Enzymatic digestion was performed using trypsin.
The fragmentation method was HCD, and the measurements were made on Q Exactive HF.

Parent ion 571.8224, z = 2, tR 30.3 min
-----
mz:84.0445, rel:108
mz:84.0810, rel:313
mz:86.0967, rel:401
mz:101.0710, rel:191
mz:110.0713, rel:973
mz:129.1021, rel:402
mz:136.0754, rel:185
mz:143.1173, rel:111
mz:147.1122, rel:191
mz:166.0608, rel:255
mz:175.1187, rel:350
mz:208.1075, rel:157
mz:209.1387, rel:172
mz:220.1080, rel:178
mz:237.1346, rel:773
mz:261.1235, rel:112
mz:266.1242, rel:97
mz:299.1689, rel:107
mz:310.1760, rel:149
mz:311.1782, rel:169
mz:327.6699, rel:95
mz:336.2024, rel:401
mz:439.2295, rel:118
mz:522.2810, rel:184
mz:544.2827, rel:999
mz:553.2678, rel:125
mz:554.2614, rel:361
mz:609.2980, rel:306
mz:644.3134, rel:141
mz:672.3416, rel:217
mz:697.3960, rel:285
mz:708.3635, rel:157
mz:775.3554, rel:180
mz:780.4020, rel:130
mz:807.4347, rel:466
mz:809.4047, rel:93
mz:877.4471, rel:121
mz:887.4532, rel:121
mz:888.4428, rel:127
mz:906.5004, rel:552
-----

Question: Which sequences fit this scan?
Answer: VHVVVPSYSR - confident

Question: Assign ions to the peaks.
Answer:
y1: 175.1187
y5: 609.2980
y6: 708.3635
y7: 807.4347
y8: 906.5004
y9^2: 522.2810
b2: 237.1346
b3: 336.2024
a2: 209.1387
immonium H: 110.0713
immonium Y: 136.0754